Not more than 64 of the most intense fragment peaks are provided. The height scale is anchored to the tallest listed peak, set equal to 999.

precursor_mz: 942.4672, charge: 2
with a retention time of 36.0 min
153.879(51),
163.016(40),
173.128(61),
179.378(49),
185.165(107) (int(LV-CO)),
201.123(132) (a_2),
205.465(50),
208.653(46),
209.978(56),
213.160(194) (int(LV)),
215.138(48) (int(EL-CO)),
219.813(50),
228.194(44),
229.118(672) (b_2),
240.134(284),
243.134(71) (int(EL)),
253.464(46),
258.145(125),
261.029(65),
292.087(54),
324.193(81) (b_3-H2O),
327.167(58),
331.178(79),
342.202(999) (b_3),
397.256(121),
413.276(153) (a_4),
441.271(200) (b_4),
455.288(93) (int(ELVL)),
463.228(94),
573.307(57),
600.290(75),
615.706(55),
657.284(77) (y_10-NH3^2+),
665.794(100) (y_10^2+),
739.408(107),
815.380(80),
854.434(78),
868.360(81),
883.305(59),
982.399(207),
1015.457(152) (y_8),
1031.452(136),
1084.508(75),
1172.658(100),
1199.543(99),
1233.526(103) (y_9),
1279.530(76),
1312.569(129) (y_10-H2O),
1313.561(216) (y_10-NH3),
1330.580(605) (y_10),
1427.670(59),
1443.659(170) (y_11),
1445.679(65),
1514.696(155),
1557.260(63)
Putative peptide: VELVLPW(diox)TDNTHNWK (confidence 20%) / VEIVLPW(diox)TDNTHNWK (confidence 20%)

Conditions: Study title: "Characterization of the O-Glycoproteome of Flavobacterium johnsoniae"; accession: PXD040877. Taxon: Flavobacterium johnsoniae UW101. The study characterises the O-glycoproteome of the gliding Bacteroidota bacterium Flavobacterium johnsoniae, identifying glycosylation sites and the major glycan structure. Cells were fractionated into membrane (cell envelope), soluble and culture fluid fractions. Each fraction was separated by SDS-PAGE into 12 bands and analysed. Experimental condition: strain: UW101; extract: SDS-PAGE gel bands, trypsin digest. Proteins were digested with trypsin. Instrument: Orbitrap Fusion Lumos.